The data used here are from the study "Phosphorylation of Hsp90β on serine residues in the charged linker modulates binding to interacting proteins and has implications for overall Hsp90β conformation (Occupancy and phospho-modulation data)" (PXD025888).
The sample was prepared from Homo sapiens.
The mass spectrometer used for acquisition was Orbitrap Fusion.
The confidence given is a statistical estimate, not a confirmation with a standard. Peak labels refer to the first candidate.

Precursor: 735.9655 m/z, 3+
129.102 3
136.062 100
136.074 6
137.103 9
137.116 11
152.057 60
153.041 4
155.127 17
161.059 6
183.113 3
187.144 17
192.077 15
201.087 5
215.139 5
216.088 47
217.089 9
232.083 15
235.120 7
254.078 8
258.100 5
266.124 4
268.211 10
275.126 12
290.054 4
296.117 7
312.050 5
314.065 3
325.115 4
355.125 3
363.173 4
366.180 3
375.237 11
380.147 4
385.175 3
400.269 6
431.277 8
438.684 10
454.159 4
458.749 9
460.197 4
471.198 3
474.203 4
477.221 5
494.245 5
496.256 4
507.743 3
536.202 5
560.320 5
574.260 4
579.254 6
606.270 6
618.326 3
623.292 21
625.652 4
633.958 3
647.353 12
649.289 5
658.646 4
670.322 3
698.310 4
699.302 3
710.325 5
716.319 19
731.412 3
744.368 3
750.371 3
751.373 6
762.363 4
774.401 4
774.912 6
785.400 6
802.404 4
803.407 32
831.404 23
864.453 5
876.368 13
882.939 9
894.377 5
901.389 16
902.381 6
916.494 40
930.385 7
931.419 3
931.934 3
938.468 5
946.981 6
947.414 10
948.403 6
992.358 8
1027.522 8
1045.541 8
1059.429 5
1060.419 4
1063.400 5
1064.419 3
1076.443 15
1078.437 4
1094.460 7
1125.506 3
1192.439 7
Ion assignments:
immonium Y 136.07
y1-H2O 137.12
y1 155.13
b2-NH3 235.12
y2 268.21
b3 366.18
SEY internal 380.15
y3 431.28
y8-H3PO4 2+ 458.75
b4-NH3 477.22
b4 494.25
y8 2+ 507.74
y4 560.32
b5-NH3 606.27
b5 623.29
y5 647.35
b6 710.33
y7-H3PO4 803.41
b8-H3PO4 894.38
y7 901.39
y7 13C 902.38
y8-H3PO4 916.49
b8 992.36
y9-H3PO4 1045.54
b9 1063.40
b9 13C 1064.42
b10-H3PO4 1094.46
y9-H2O 1125.51
b10 1192.44
Interpretation: K[Label:13C(6)15N(2)]DNQESS[Phospho]DAELS[Phospho]SSEYIK[Label:13C(6)15N(2)] (confidence 0.75); K[Label:13C(6)15N(2)]DNQESS[Phospho]DAELSS[Phospho]SEYIK[Label:13C(6)15N(2)] (confidence 0.10); K[Label:13C(6)15N(2)]DNQES[Phospho]SDAELS[Phospho]SSEYIK[Label:13C(6)15N(2)] (confidence 0.10)
Too few site-determining ions to place the modification firmly.
Neutral mass: 2204.875 Da